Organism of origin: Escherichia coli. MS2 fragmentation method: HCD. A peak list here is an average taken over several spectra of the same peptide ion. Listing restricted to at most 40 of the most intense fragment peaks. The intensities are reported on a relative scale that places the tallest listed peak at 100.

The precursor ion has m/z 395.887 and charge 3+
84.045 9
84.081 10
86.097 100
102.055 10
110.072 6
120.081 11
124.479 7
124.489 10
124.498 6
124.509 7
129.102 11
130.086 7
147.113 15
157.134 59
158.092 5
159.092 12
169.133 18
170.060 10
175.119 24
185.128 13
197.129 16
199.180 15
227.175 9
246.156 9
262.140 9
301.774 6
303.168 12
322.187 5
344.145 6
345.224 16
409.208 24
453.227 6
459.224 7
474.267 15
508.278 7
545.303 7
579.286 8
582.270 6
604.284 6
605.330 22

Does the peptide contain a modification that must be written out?
None.

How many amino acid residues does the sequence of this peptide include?
It contains 11 residues.

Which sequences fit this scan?
IIIDDAAEVAR
Match probability: 99%

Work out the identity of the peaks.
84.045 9 imm. E-H2O
84.081 10 unknown
86.097 100 imm. L/I
102.055 10 imm. E
110.072 6 unknown
120.081 11 unknown
124.479 7 unknown
124.489 10 unknown
124.498 6 unknown
124.509 7 unknown
129.102 11 unknown
130.086 7 unknown
147.113 15 unknown
157.134 59 unknown
158.092 5 y1-NH3
159.092 12 unknown
169.133 18 unknown
170.060 10 unknown
175.119 24 y1
185.128 13 unknown
197.129 16 unknown
199.180 15 a2
227.175 9 b2
246.156 9 y2
262.140 9 unknown
301.774 6 unknown
303.168 12 unknown
322.187 5 unknown
344.145 6 internal-IDD
345.224 16 y3
409.208 24 unknown
453.227 6 unknown
459.224 7 unknown
474.267 15 y4
508.278 7 unknown
545.303 7 y5
579.286 8 unknown
582.270 6 unknown
604.284 6 unknown
605.330 22 unknown

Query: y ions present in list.
y1, y2, y3, y4 and y5.

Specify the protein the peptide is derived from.
Pyrimidine/purine nucleotide 5'-monophosphate nucleosidase (ppnN, P0ADR8), residues 317 to 327.

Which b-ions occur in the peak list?
b2.

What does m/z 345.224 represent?
The ion observed at m/z 345.224 is y3. It represents the last 3 residues (VAR), charge 1+.